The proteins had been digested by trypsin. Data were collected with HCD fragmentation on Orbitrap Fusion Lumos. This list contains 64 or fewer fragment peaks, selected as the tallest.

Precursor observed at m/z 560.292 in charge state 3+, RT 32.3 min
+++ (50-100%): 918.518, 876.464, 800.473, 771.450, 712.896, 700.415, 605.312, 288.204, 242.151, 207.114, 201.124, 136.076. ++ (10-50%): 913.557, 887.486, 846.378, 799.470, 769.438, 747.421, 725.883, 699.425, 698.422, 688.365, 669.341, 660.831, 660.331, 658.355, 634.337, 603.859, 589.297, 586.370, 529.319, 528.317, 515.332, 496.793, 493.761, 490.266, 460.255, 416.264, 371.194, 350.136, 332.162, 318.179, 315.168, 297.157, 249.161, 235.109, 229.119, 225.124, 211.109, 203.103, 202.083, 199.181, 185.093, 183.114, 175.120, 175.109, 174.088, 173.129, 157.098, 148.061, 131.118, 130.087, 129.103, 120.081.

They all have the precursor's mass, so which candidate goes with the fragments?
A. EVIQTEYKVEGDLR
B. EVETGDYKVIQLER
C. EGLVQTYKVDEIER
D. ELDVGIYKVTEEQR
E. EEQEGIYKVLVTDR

The answer is EVIQTEYKVEGDLR, option A. b and y ions matched: 10 for A, 4 for B, 3 for C, 1 for D and 2 for E.

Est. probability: 99%
Labelled peaks: y(2) 288.204 | Y immonium 136.076 | a(2) 201.124 | y(10)^2 605.312 | y(11)-NH3^2 660.831 | y(12)^2 725.883 | y(1) 175.120 | y(11)^2 669.341 | y(6) 688.365 | b(2) 229.119 | y(5) 589.297 | y(11)-H2O^2 660.331 | y(4) 460.255 | y(8)^2 490.266 | b(2)-H2O 211.109